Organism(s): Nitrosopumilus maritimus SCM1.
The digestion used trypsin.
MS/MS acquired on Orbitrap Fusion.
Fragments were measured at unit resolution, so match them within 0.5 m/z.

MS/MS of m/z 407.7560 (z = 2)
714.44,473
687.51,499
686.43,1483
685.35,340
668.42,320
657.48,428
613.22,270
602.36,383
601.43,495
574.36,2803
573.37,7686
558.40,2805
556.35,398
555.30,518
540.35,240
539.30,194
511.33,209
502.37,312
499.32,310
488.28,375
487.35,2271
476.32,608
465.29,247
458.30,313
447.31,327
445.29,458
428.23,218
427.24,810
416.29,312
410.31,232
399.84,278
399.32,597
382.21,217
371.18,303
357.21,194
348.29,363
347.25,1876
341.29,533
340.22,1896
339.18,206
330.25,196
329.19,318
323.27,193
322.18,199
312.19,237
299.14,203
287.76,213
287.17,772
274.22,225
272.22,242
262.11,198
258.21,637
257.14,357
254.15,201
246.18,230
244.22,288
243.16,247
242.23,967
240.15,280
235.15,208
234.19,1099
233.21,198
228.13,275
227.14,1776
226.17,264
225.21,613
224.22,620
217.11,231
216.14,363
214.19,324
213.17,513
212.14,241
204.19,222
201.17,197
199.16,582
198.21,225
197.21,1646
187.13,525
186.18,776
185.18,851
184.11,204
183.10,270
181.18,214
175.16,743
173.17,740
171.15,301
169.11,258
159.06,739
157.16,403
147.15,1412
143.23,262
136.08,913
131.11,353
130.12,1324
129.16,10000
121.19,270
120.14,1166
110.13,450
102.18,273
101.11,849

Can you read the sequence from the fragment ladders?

The precursor ion at m/z 407.7560 carries charge 2+, so its neutral mass is 813.497 Da.

The y series goes from the C-terminus, and its starting value is water plus a proton (19.018):
y1 147.15: +128.13 = K/Q
y2 234.19: +87.04 = S
y3 347.25: +113.06 = L/I
y4 476.32: +129.07 = E
y5 573.37: +97.05 = P
y6 686.43: +113.06 = L/I
The whole peptide (MH+) lies 128.07 above the last y ion, matching K/Q

Beginning at a proton (1.007), read the b ions from the N-terminus:
b2 242.23: +241.22 = a gap, perhaps K/Q + L/I
b3 339.18: +96.95 = P

The matching sequence is KLPELSK, which has a calculated mass of 813.496 Da. The masses do not tell L from I or K from Q, so that choice is not read from the ladders.

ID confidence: 99%
Fragment annotation: {"a1": 101.11, "y1-H2O": 129.16, "y1": 147.15, "y2-H2O": 216.14, "b2-H2O": 224.22, "y2": 234.19, "b2": 242.23, "b3": 339.18, "y3": 347.25, "y4-H2O": 458.30, "y4": 476.32, "y5-H2O": 555.30, "y5": 573.37, "y5 iso1": 574.36, "y6": 686.43, "y6 iso1": 687.51}